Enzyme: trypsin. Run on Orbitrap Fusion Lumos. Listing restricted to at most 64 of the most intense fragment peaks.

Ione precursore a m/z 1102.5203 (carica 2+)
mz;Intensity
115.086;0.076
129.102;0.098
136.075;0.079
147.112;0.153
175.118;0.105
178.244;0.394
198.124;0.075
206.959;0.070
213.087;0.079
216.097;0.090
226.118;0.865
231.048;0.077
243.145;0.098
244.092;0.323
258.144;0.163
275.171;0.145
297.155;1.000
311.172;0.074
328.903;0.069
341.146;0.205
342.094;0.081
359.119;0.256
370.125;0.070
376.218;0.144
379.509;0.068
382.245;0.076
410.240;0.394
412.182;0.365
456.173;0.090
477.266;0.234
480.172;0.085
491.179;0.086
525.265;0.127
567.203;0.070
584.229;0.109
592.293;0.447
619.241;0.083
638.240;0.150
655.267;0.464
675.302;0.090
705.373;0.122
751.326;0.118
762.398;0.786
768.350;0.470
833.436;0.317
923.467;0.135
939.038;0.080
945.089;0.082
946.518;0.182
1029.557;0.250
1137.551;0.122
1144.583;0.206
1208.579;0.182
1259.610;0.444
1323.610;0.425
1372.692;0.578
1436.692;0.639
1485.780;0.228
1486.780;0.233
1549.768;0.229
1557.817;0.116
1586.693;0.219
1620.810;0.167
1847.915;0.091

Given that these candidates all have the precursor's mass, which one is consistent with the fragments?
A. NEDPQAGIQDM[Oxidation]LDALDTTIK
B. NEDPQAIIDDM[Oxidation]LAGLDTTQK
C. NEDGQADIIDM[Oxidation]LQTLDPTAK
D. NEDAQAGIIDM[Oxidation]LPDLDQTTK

B

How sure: secure
Fragment annotation: 297.155 is int. PQA | 226.118 is int. PQ | 762.398 is y7 | 1436.692 is y13 | 1372.692 is y13-CH4SO | 768.350 is b7 | 655.267 is b6 | 592.293 is y5 | 1259.610 is y12-CH4SO | 1323.610 is y12 | 410.240 is int. PQAI | 412.182 is int. DPQA | 244.092 is b2 | 833.436 is y8 | 359.119 is b3 | 1029.557 is y10-CH4SO | 477.266 is y4 | 1486.780 is y14-CH4SO 13C | 1549.768 is y14 | 1485.780 is y14-CH4SO | 1144.583 is y11-CH4SO | 341.146 is int. DPQ | 946.518 is y9 | 1208.579 is y11 | 1620.810 is y15 | 258.144 is y2-NH3 | 147.112 is y1 | 638.240 is b6-NH3 | 275.171 is y2 | 376.218 is y3 | 923.467 is y17²⁺ | 705.373 is y6 | 751.326 is b7-NH3 | 584.229 is b5 | 129.102 is y1-H2O | 456.173 is b4 | 216.097 is a2 | 491.179 is int. IDDM[Oxidation] | 342.094 is b3-NH3 | 213.087 is int. DP | 198.124 is int. PQ-CO | 567.203 is b5-NH3